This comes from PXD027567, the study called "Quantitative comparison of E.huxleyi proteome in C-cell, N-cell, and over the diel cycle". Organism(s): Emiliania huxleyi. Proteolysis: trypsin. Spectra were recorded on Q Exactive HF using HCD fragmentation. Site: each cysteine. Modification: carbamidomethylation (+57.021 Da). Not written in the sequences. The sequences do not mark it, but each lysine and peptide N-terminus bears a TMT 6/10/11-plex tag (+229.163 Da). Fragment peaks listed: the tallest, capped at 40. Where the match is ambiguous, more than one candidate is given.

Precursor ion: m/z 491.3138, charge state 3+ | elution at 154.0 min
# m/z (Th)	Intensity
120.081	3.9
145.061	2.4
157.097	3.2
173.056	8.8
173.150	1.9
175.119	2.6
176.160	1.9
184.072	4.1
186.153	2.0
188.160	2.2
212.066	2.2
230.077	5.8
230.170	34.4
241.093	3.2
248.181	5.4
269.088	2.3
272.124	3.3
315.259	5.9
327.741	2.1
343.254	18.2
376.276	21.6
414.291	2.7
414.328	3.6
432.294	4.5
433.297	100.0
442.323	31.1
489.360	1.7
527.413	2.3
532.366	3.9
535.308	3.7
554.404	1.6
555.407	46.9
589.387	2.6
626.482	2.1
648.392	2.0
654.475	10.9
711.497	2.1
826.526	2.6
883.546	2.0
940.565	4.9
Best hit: LVLVGDGGVGK (99%)
Modifications: only the fixed ones
Error: +1.4 ppm
Matched intensity: 86%
Backbone bonds with an ion: 10 of 10
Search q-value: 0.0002
Residues whose order the peaks leave open: none
Assigned peaks: 145.061: int GD-CO | 157.097: int VG | 173.056: int GD | 230.077: int GDG | 230.170: tag ion | 272.124: int VGD | 315.259: a1 | 343.254: b1 | 376.276: y1 | 414.328: a2 | 433.297: y2 | 442.323: b2 | 527.413: a3 | 532.366: y3 | 555.407: b3 | 589.387: y4 | 626.482: a4 | 654.475: b4 | 711.497: b5 | 826.526: b6 | 883.546: b7 | 940.565: b8